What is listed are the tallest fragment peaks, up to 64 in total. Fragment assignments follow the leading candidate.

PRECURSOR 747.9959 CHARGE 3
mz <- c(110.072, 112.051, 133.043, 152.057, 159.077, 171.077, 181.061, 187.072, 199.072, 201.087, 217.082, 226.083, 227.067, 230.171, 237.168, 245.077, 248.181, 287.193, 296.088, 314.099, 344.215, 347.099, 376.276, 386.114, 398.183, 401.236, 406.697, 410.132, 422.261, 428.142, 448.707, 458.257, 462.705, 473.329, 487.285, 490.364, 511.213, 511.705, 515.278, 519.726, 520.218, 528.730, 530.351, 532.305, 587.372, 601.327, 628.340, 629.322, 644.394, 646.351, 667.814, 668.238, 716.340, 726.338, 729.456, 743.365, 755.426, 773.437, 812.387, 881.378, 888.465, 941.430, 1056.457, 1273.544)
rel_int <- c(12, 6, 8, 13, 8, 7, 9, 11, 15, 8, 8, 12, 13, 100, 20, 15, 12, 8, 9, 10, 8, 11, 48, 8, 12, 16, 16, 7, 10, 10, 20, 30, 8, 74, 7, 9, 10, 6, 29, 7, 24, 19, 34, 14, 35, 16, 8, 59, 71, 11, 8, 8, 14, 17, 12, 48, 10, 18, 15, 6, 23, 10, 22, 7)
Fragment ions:
intact tag 230.171
y2 473.329
y5 644.394
b6 629.322
y1 376.276
b7 743.365
y4 587.372
y3 530.351
b4 458.257
b5 515.278
y7 888.465
b10-H3PO4 1056.457
y2(2+) 237.168
y6 773.437
b7-NH3 726.338
a6 601.327
b3 401.236
internal-ED 245.077
b8-H3PO4 812.387
internal-ED-H2O 227.067
internal-DA 187.072
y6-H2O 755.426
b9-H3PO4 941.430
internal-DA-CO 159.077
internal-ED-CO 217.082
b1 287.193
internal-AE 201.087
b2 344.215
a5 487.285
Suggested sequence: [+229.1629]-GGGGGNNS[+79.9663]EDAEDEGGGPK[+229.1629]
Confidence: confident, 99%
Chemical formula: C80[13C]8H139N24[15N]2O40P | Matched intensity: 67% | From protein: Thioredoxin domain-containing protein 11 (Txndc11, Q8K2W3) | Position in protein: 8-26 | Precursor neutral mass: 2240.966 Da

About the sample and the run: The sample was taken from Mus musculus. Sample details: strain: C57BL/6J; material: pancreatic islets.